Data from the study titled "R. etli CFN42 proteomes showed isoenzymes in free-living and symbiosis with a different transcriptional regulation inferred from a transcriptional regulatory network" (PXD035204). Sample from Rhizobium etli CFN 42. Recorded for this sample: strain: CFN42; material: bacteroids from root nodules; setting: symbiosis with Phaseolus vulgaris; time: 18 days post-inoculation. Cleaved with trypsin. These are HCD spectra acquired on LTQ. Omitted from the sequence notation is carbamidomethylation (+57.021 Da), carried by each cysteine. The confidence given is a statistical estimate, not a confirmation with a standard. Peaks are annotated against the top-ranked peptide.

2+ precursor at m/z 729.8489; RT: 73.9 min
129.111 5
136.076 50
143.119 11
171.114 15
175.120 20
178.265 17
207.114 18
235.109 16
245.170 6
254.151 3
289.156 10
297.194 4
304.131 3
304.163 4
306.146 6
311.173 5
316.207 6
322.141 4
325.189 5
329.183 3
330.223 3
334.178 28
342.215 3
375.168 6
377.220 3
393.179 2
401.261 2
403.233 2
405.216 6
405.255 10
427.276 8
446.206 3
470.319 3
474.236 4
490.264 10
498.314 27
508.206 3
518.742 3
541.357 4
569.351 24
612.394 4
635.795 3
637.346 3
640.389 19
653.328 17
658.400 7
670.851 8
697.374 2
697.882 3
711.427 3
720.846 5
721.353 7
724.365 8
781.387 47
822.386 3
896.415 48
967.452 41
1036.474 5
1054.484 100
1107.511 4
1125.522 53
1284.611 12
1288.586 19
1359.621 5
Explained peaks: y1 175.12 | y2 304.16 | y3 403.23 | y4 490.26 | y5 653.33 | y6 724.37 | y7 781.39 | y8 896.42 | y9 967.45 | y10 1054.48 | y11 1125.52 | y12 1288.59 | y13 1359.62 | b2 171.11 | b3 334.18 | b4 405.22 | y10-H2O 1036.47 | y10-H2O(2+) 518.74 | y11-H2O 1107.51 | y12-H2O(2+) 635.80 | b5-H2O 474.24 | a2 143.12 | a4 377.22 | parent-H2O(2+) 720.85 | internal AY-CO 207.11 | internal AY 235.11 | internal YAS-H2O 304.13 | internal AYA 306.15 | internal YAS 322.14 | internal AYAS 393.18 | immonium Y 136.08 | parent-H2O(2+)+i 721.35
Best candidate: VAYASADGAYSVER
Confidence: secure, 99%
PTMs: none
Formula: C63H95N17O23
Precursor error: +3.1 ppm
Share of listed intensity explained: 72%
Bonds covered: 13 of 13
Precursor neutral mass: 1457.683 Da
Order not shown by the fragments: none